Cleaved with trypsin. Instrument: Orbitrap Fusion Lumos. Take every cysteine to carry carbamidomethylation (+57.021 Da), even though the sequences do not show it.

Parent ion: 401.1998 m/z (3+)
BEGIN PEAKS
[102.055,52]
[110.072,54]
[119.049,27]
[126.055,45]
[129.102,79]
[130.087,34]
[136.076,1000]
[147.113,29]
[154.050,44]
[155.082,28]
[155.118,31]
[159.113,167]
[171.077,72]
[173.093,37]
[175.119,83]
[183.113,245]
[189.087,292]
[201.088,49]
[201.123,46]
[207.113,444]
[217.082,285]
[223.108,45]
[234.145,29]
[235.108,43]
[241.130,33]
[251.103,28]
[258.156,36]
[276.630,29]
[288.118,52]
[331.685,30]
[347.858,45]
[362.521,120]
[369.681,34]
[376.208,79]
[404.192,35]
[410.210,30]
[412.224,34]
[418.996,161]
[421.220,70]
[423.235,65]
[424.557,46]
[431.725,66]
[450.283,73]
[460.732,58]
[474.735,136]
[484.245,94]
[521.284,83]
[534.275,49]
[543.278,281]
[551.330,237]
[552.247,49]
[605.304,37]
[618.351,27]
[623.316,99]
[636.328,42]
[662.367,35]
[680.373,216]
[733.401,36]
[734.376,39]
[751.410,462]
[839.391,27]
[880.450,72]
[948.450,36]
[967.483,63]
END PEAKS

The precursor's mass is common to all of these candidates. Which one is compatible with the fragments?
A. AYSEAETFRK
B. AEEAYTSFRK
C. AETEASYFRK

A, i.e. AYSEAETFRK.

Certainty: 0.99
Identified fragments: 136.076 = immonium Y; 751.410 = y6; 207.113 = a2; 189.087 = SE-28 internal; 217.082 = SE internal; 551.330 = y4; 680.373 = y5; 484.245 = y8^2; 376.208 = y6^2; 129.102 = y1-18; 450.283 = y3; 880.450 = y7; 431.725 = y7-18^2; 967.483 = y8; 288.118 = SEA internal; 102.055 = immonium E; 201.088 = EA internal; 223.108 = YS-28 internal; 235.108 = b2; 173.093 = EA-28 internal; 733.401 = y6-18; 662.367 = y5-18; 130.087 = y1-17; 331.685 = y5-18^2; 147.113 = y1; 251.103 = YS internal